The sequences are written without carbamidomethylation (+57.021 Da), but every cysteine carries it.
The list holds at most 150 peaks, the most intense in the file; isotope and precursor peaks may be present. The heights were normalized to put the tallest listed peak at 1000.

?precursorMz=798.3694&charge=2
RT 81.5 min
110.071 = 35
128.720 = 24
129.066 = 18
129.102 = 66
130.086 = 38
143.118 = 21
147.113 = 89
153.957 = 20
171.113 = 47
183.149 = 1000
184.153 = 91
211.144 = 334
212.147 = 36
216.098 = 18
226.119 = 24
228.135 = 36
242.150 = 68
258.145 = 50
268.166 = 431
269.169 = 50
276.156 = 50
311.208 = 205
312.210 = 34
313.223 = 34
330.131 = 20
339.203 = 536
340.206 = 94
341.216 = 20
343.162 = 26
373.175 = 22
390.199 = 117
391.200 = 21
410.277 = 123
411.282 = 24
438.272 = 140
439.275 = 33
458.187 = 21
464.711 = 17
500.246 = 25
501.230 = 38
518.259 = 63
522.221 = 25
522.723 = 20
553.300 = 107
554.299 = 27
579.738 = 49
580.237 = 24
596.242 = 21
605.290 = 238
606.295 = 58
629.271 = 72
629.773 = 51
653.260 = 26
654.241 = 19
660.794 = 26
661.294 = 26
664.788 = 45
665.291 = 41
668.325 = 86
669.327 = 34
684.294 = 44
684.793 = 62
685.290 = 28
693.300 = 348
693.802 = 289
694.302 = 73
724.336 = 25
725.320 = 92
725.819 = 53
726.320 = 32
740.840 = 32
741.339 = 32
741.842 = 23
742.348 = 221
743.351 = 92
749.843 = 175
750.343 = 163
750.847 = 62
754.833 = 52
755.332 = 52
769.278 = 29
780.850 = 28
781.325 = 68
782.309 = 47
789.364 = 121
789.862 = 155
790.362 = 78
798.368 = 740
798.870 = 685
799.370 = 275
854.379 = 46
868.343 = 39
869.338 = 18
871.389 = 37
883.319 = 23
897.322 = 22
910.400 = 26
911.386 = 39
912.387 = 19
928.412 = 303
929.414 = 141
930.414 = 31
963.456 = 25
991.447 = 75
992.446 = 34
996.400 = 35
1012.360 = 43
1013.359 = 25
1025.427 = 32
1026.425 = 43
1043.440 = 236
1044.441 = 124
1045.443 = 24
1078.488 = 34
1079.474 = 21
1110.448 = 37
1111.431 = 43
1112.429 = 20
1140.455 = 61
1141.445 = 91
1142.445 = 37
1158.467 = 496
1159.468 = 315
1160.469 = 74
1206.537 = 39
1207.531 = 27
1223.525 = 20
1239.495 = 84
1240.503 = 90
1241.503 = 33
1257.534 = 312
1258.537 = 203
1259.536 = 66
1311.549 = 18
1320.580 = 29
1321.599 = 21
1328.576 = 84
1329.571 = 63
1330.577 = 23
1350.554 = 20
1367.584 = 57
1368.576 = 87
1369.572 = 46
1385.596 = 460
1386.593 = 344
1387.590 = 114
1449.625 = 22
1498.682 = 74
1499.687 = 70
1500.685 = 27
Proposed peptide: PLGAVDDGEHSQNEK
Est. probability: 99%
Close rivals: nothing close
PTMs: none; Monoisotopic mass: 1594.7223 Da; Error: +1.2 ppm; Cleavages seen: 14 of 14; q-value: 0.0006; From protein: Beta-Ala-His dipeptidase (CNDP1, Q96KN2); Location: 469-483; Species: Homo sapiens; Observed mass: 1594.724 Da; Stretches of unproven order: none
Fragment assignments: 110.071 -> H immonium; 129.066 -> int. GA; 129.102 -> y1-18; 130.086 -> y1-17; 143.118 -> int. LG-28; 147.113 -> y1; 171.113 -> int. LG; 183.149 -> a2; 184.153 -> a2 13C; 211.144 -> b2; 212.147 -> b2 13C; 216.098 -> int. SQ; 228.135 -> int. GAV; 242.150 -> int. LGA; 258.145 -> y2-18; 268.166 -> b3; 269.169 -> b3 13C; 276.156 -> y2; 311.208 -> a4; 312.210 -> a4 13C; 330.131 -> int. VDD; 339.203 -> b4; 340.206 -> b4 13C; 341.216 -> int. LGAV; 343.162 -> int. GAVD; 373.175 -> y3-17; 390.199 -> y3; 391.200 -> y3 13C; 410.277 -> a5; 411.282 -> a5 13C; 438.272 -> b5; 439.275 -> b5 13C; 464.711 -> y8^2+; 500.246 -> y4-18; 501.230 -> y4-17; 518.259 -> y4; 522.221 -> y9^2+; 522.723 -> y9^2+ 13C; 553.300 -> b6; 554.299 -> b6 13C; 579.738 -> y10^2+; 580.237 -> y10^2+ 13C; 605.290 -> y5; 606.295 -> y5 13C; 629.271 -> y11^2+; 629.773 -> y11^2+ 13C; 660.794 -> b13^2+; 661.294 -> b13^2+ 13C; 664.788 -> y12^2+; 665.291 -> y12^2+ 13C; 668.325 -> b7; 669.327 -> b7 13C; 684.294 -> y13-18^2+; 684.793 -> y13-17^2+; 685.290 -> y13-17^2+ 13C; 693.300 -> y13^2+; 693.802 -> y13^2+ 13C; 694.302 -> y13^2+ 13C2; 724.336 -> y6-18; 725.320 -> b14^2+; 725.819 -> b14^2+ 13C; 726.320 -> b14^2+ 13C2; 740.840 -> y14-18^2+; 741.339 -> y14-18^2+ 13C; 741.842 -> y14-18^2+ 13C2; 742.348 -> y6; 743.351 -> y6 13C; 749.843 -> y14^2+; 750.343 -> y14^2+ 13C; 750.847 -> y14^2+ 13C2; 789.364 -> precursor-18^2+; 789.862 -> precursor-17^2+; 790.362 -> precursor-17^2+ 13C; 798.368 -> precursor^2+; 798.870 -> precursor^2+ 13C; 799.370 -> precursor^2+ 13C2; 871.389 -> y7; 910.400 -> y8-18; 911.386 -> y8-17; 912.387 -> y8-17 13C; 928.412 -> y8; 929.414 -> y8 13C; 930.414 -> y8 13C2; 963.456 -> a10; 991.447 -> b10; 992.446 -> b10 13C; 1025.427 -> y9-18; 1043.440 -> y9; 1044.441 -> y9 13C; 1045.443 -> y9 13C2; 1078.488 -> b11; 1140.455 -> y10-18; 1141.445 -> y10-17; 1142.445 -> y10-17 13C; 1158.467 -> y10; 1159.468 -> y10 13C; 1160.469 -> y10 13C2; 1206.537 -> b12; 1207.531 -> b12 13C; 1240.503 -> y11-17; 1241.503 -> y11-17 13C; 1257.534 -> y11; 1258.537 -> y11 13C; 1259.536 -> y11 13C2; 1311.549 -> y12-17; 1320.580 -> b13; 1328.576 -> y12; 1329.571 -> y12 13C; 1330.577 -> y12 13C2; 1367.584 -> y13-18; 1368.576 -> y13-17; 1369.572 -> y13-17 13C; 1385.596 -> y13; 1386.593 -> y13 13C; 1387.590 -> y13 13C2; 1449.625 -> b14; 1498.682 -> y14; 1499.687 -> y14 13C; 1500.685 -> y14 13C2

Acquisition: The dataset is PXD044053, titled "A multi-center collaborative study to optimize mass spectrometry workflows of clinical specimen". Source organism: Homo sapiens. Peptides were generated by digestion with trypsin. Fragmentation = HCD.